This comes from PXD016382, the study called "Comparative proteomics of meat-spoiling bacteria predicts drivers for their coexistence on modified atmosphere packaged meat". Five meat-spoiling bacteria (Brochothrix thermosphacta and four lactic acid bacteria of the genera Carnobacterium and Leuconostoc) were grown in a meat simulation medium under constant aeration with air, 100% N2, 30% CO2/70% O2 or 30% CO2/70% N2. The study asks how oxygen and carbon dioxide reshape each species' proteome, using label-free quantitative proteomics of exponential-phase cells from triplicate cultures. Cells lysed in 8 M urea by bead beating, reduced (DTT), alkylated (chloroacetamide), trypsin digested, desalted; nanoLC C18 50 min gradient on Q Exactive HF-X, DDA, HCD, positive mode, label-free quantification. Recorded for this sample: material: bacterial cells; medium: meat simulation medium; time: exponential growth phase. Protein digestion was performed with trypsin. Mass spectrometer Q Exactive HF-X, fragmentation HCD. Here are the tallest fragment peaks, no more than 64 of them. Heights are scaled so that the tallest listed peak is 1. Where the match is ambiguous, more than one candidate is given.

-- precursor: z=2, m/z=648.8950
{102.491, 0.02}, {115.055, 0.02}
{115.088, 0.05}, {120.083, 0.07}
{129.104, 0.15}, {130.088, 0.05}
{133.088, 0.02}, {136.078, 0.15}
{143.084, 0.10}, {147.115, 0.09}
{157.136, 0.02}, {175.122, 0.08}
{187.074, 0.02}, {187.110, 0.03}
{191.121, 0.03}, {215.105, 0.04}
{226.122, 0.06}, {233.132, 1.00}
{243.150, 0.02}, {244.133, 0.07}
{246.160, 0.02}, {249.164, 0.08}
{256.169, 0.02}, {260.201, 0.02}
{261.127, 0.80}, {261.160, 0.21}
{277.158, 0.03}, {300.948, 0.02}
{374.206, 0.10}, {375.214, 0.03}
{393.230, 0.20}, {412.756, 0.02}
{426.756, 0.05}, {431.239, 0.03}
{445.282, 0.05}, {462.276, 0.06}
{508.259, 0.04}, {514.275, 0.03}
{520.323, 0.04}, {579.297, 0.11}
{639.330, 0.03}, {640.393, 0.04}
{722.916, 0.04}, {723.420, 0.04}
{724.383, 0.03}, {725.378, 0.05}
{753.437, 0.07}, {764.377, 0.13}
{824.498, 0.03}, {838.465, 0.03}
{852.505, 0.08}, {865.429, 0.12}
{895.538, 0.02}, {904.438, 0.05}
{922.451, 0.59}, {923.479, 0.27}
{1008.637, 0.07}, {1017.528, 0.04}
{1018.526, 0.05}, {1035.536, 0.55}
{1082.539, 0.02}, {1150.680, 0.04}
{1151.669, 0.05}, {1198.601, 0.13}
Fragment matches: 147.115 = y1 | 261.160 = y2 | 445.282 = y4 | 753.437 = b7 | 852.505 = b8 | 426.756 = b8^2+ | 462.276 = b9^2+ | 1150.680 = b11 | 129.104 = y1-H2O | 130.088 = y1-NH3 | 243.150 = y2-H2O | 244.133 = y2-NH3 | 157.136 = a2
ID: ALREPSVVAINK (0.80)
Neutral mass: 1295.775 Da